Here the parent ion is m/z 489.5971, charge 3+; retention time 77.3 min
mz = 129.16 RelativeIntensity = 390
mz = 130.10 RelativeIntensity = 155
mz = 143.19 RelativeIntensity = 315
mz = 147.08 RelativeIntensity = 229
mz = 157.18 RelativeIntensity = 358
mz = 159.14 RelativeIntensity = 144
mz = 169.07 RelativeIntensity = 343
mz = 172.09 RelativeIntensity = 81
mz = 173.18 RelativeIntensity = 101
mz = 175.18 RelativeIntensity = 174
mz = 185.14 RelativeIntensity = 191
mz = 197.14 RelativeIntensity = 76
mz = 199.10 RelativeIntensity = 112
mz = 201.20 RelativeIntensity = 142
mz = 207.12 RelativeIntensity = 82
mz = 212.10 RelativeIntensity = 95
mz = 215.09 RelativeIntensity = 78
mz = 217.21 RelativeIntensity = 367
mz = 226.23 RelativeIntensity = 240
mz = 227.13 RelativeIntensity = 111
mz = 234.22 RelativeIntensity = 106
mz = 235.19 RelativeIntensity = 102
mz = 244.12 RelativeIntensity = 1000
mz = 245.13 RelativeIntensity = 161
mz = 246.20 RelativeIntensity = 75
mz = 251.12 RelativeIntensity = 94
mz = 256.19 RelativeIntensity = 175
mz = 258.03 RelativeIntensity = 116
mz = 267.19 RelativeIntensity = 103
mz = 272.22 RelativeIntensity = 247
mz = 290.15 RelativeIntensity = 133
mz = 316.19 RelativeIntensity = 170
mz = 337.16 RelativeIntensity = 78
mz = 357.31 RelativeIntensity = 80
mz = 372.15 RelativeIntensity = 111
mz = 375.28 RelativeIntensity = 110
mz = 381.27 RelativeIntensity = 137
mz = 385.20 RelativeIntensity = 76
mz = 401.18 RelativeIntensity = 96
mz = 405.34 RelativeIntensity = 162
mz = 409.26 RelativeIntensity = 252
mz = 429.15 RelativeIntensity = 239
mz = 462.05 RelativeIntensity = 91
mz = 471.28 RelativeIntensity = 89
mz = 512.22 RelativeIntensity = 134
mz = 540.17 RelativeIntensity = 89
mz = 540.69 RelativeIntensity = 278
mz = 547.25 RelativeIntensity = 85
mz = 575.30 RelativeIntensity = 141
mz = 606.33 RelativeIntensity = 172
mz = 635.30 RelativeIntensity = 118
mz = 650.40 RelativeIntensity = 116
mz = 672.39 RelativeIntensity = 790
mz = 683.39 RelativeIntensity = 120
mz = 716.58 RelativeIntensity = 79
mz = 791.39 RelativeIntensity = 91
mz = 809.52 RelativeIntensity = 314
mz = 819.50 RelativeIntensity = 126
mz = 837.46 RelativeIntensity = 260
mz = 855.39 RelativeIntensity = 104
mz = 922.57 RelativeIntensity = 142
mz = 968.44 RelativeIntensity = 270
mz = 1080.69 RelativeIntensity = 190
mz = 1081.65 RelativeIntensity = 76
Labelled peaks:
244.12,y2+
672.39,y6+
129.16,y1-H2O+
143.19,b2+
809.52,y7+
540.69,y10++
226.23,y2-H2O+
147.08,y1+
1080.69,y10+
256.19,b3+
606.33,y11++
405.34,y7++
922.57,y8+
575.30,y5+
462.05,y8++
471.28,y4-NH3+
357.31,y3+
337.16,y6++
1081.65,y10+ iso1
First choice: AAIMSALHPSMLPK
Est. probability: 0.99
Formula: C65H111N17O17S2; Monoisotopic mass: 1465.7785 Da; Bond coverage: 10 of 13; Source protein: Phospholipid/glycerol acyltransferase domain-containing protein (AB1Y20_007355, A0AB34IXA8); Taxon: Prymnesium parvum; Observed mass: 1465.769 Da; Residues the ladder does not order: S5-A6, S10-M11

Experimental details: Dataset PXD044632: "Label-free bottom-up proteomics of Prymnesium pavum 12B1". Material from Prymnesium parvum was analysed. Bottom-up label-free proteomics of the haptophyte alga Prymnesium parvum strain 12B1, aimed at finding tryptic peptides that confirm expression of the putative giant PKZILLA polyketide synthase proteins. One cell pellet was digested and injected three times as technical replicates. The sample: strain: 12B1; material: lyophilized cell pellet; extract: tryptic peptides (urea/SDS lysate). Proteins were subjected to digestion with trypsin. Measured on Orbitrap Fusion (HCD). Fragment masses are of low resolution, good to about 0.5 m/z.